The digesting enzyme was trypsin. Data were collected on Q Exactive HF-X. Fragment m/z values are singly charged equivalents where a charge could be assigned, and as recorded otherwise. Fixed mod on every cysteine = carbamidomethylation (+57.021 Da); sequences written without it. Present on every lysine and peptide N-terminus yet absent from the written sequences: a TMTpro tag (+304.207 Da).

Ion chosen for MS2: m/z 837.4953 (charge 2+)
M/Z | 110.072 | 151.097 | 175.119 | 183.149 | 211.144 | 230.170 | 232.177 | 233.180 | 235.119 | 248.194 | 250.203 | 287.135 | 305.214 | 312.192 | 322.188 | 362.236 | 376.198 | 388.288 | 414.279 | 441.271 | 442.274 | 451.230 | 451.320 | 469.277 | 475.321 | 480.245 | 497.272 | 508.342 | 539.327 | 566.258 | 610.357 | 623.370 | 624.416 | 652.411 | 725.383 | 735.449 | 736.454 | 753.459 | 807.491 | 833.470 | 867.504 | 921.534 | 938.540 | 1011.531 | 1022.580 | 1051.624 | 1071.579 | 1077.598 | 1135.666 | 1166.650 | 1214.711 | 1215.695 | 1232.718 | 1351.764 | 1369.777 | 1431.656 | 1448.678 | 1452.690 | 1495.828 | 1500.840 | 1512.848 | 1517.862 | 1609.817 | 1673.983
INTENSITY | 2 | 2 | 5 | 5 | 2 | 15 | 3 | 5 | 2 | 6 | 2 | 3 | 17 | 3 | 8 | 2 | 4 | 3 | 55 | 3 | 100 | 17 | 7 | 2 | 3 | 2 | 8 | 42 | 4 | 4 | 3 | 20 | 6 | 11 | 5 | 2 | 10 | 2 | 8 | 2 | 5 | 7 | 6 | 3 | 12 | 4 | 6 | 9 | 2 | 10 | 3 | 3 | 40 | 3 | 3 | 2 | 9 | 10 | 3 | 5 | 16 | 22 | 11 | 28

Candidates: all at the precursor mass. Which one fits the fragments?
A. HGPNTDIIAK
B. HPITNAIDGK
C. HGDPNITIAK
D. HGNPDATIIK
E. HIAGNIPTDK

B, sequence HPITNAIDGK. For the b and y ions, the match counts are 3 for A, 17 for B, 3 for C, 3 for D and 3 for E.

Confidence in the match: almost certain, 99%
Peak labels:
451.320 y1
508.342 y2
623.370 y3
736.454 y4
807.491 y5
921.534 y6
1022.580 y7
1135.666 y8
1232.718 y9
442.274 b1
539.327 b2
652.411 b3
753.459 b4
867.504 b5
938.540 b6
1051.624 b7
1166.650 b8
1214.711 y9-H2O
1215.695 y9-NH3
735.449 b4-H2O
414.279 a1
624.416 a3
1673.983 parent
183.149 int(PI-CO)
211.144 int(PI)
287.135 int(TNA)
312.192 int(PIT)
497.272 int(PITNA)
610.357 int(PITNAI)
110.072 imm H
305.214 whole tag